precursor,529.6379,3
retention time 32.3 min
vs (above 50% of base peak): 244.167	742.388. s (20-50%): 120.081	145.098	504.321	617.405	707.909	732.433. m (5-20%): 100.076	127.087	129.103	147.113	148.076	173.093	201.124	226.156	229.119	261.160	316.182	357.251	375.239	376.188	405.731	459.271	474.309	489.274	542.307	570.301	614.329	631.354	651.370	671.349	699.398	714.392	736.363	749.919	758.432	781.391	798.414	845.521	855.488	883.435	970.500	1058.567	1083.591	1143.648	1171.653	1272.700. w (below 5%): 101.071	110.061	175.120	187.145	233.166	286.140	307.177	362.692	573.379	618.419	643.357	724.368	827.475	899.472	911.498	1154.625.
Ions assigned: y1 +K at 147.11 | y2 +P at 244.17 | y3 +L at 357.25 | y4 +F at 504.32 | y5 +L at 617.41 | y6 +D at 732.43 | y7 +L at 845.52 | y11++ at 651.37 | y12++ +L at 707.91 | y13++ +T at 758.43 | b2 +AT at 173.09 | b6 at 614.33 | b7 +Q at 742.39 | b9 +LD at 970.50 | b10 +L at 1083.59 | y1-H2O at 129.10 | y2-H2O at 226.16 | y12-NH3++ at 699.40 | y13-NH3++ at 749.92 | b7-H2O++ at 362.69 | a2 at 145.10 | a7 at 714.39 | int(LD-CO) at 201.12 | int(LD) at 229.12 | int(LF-CO) at 233.17 | int(LF) at 261.16 | int(DLF) at 376.19 | int(LDLF) at 489.27 | imm. Q at 101.07 | imm. F at 120.08
ID: ATLRDGQLDLFLPK
Confidence: 99%
Modified residues: none
Monoisotopic mass: 1585.8828 Da
Precursor error: +5.7 ppm
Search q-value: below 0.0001
Protein match: Heat shock protein, Hsp20 family (DVU_2442, Q729B0)
Residues whose order the peaks leave open: R4-G6

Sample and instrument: Species in the dataset: Nitratidesulfovibrio vulgaris str. Hildenborough and Methanococcus maripaludis S2. The sample: material: whole cells; medium: CCMA medium, anaerobic, 37 °C; time: stationary phase. Proteolysis: trypsin. Mass spectrometer: Orbitrap Exploris 480. Fragmentation method: HCD.